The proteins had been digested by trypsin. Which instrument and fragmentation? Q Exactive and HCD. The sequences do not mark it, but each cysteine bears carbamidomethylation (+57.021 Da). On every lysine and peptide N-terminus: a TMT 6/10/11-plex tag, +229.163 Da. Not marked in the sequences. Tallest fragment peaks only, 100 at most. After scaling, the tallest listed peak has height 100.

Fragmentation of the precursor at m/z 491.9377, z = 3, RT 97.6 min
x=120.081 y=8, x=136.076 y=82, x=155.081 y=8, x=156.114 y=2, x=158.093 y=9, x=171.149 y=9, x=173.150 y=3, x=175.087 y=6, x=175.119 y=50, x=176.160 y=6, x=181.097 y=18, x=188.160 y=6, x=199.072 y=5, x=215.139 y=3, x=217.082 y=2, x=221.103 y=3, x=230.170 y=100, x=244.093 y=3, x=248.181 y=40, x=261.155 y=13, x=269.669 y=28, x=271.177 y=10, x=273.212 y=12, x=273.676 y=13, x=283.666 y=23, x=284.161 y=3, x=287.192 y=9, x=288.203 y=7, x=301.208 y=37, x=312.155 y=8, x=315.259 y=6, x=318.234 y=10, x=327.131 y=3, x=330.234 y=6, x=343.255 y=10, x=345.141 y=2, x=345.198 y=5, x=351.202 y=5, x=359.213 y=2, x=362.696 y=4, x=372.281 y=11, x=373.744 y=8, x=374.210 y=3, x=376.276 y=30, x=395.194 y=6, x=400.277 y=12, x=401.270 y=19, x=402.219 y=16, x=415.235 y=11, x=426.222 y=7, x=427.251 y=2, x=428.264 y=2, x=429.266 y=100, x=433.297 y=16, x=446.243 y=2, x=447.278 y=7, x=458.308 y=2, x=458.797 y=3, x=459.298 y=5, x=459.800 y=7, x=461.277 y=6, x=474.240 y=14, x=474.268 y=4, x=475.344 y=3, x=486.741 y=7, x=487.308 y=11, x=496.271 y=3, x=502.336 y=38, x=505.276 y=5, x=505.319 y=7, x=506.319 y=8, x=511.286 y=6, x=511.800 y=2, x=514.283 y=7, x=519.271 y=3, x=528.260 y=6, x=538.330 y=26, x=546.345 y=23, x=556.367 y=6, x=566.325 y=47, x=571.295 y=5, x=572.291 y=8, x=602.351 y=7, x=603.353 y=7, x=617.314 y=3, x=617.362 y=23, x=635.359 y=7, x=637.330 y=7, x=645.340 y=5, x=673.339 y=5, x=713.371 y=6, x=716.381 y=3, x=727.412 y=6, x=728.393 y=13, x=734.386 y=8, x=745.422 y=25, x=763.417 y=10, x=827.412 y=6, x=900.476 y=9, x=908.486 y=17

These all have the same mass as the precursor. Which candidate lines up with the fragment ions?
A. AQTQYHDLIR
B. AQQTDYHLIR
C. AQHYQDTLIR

Choice C (AQHYQDTLIR).

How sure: very strong
Annotation: 429.266 b(2), 230.170 tag ion, 136.076 Y immonium, 175.119 y(1), 566.325 b(3), 502.336 y(4), 301.208 b(1), 538.330 a(3), 745.422 y(6), 283.666 b(3)^2, 617.362 y(5), 401.270 a(2), 908.486 y(7), 728.393 y(6)-NH3, 273.212 a(1), 271.177 y(2)-NH3, 158.093 y(1)-NH3, 288.203 y(2), 486.741 b(6)^2, 528.260 b(7)-H2O^2, 727.412 y(6)-H2O, 199.072 internal-DT-H2O, 244.093 internal-QD, 327.131 internal-QDT-H2O, 215.139 internal-TL, 345.141 internal-QDT, 217.082 internal-DT